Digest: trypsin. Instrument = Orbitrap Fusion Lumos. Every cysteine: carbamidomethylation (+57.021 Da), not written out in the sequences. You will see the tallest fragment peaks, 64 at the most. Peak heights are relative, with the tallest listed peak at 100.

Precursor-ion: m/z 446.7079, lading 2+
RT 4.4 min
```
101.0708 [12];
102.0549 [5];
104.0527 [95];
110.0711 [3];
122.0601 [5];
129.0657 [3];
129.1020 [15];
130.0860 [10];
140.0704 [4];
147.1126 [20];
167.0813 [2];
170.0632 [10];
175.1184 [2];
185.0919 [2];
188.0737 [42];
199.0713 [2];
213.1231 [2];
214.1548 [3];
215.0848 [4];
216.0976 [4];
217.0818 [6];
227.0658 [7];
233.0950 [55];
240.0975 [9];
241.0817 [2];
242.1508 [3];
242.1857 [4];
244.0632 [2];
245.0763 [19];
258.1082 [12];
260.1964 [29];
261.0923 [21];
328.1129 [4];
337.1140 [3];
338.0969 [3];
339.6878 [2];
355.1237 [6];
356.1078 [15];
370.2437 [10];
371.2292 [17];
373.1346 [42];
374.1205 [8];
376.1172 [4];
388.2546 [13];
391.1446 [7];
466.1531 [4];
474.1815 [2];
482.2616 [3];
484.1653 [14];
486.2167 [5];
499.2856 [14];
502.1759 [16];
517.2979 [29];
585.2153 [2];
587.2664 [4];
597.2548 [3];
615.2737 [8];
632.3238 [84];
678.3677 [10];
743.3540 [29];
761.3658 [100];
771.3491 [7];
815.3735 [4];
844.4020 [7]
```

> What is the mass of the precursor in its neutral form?
891.401 Da. Working: subtract the proton mass 1.00728 from the m/z, then multiply by 2.

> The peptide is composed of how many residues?
Number of residues: 7.

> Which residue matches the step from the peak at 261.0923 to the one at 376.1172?
A gap of 115.0249 fits aspartate (D), residue mass 115.0269.

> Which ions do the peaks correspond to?
y(1) +K at 147.1126, y(2) +L at 260.1964, y(3) +Q at 388.2546, y(4) +E at 517.2979, y(5) +D at 632.3238, y(6) +E at 761.3658, b(2) +ME at 261.0923, b(3) +D at 376.1172, y(1)-H2O at 129.1020, y(1)-NH3 at 130.0860, y(2)-H2O at 242.1857, y(3)-H2O at 370.2437, y(3)-NH3 at 371.2292, y(4)-H2O at 499.2856, y(6)-H2O at 743.3540, a(2) at 233.0950, internal QL-CO at 214.1548, internal ED-CO at 217.0818, internal ED-H2O at 227.0658, internal EQ-H2O at 240.0975, internal QL at 242.1508, internal ED at 245.0763, internal EQ at 258.1082, internal DEQ-H2O at 355.1237, internal EDE-H2O at 356.1078, internal DEQ at 373.1346, internal EDE at 374.1205, internal DEQL at 486.2167, internal EDEQ at 502.1759, Q immonium at 101.0708, E immonium at 102.0549, M immonium at 104.0527

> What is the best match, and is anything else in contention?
{"MEDEQLK": "very strong"}

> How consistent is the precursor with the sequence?
By calculation the m/z is 446.7077, which means an error of +0.5 ppm.

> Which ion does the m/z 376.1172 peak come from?
You are looking at b(3) at m/z 376.1172, which corresponds to the first 3 residues (MED), charge 1+.

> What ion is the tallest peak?
It is y(6) at m/z 761.3658: the last 6 residues (EDEQLK), charge 1+.

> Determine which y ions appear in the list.
y1, y2, y3, y4, y5 and y6.